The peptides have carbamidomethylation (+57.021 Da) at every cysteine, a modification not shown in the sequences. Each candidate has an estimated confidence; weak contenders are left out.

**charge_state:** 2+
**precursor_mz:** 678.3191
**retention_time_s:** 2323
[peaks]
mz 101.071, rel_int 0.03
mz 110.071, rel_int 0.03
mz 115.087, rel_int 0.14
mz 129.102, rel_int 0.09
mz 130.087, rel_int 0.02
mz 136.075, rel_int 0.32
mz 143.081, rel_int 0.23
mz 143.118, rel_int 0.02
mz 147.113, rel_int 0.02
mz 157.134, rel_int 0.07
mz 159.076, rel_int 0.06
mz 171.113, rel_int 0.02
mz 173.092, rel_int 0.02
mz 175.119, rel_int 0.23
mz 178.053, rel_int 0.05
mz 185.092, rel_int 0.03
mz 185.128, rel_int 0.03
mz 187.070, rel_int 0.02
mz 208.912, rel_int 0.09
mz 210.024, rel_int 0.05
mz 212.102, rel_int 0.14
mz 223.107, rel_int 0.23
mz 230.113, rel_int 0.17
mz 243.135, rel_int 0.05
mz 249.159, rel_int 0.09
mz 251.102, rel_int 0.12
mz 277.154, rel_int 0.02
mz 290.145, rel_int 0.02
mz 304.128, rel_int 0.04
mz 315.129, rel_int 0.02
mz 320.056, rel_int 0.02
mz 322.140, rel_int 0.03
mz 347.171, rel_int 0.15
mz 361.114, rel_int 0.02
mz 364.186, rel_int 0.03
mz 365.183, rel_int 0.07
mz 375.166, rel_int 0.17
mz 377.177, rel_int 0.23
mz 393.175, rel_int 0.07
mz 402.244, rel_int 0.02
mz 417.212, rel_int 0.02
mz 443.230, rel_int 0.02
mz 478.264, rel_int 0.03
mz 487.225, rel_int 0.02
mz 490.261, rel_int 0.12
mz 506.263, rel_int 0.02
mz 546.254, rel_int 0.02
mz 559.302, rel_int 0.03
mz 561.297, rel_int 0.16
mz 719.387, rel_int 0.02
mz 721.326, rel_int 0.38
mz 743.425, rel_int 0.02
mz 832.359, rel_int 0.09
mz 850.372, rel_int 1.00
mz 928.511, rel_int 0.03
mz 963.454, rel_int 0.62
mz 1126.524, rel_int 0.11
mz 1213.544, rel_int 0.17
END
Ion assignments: y1 at 175.12 | y2 at 290.15 | y3 at 377.18 | y4 at 490.26 | y5 at 561.30 | y6 at 721.33 | y7 at 850.37 | y8 at 963.45 | y9 at 1126.52 | y10 at 1213.54 | b2 at 143.08 | b3 at 230.11 | b4 at 393.18 | b5 at 506.26 | y7-H2O at 832.36 | b3-H2O at 212.10 | b4-H2O at 375.17 | a2 at 115.09 | a4 at 365.18 | a5 at 478.26 | internal AI-CO at 157.13 | internal AS at 159.08 | internal AI at 185.13 | internal SY-CO at 223.11 | internal IE at 243.14 | internal YI-CO at 249.16 | internal SY at 251.10 | internal YI at 277.15 | internal ASY-H2O at 304.13 | internal ASY at 322.14 | internal ECA at 361.11 | internal SYI at 364.19 | imm(Y) at 136.08
Ranking:
  AASYIECAISDR	0.99
Elemental formula: C56H90N16O21S; Intensity explained: 86%; Cleavages seen: 10 of 11; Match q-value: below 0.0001; Protein match: 2-isopropylmalate synthase (leuA, A0A9R0P722); Organism: Amycolatopsis mediterranei; Observed mass: 1354.624 Da; Order taken from the database: none

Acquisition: In terms of species, the sample is from Amycolatopsis mediterranei S699. Conditions of this sample: material: cells. Digestion: trypsin. Instrument | Q Exactive.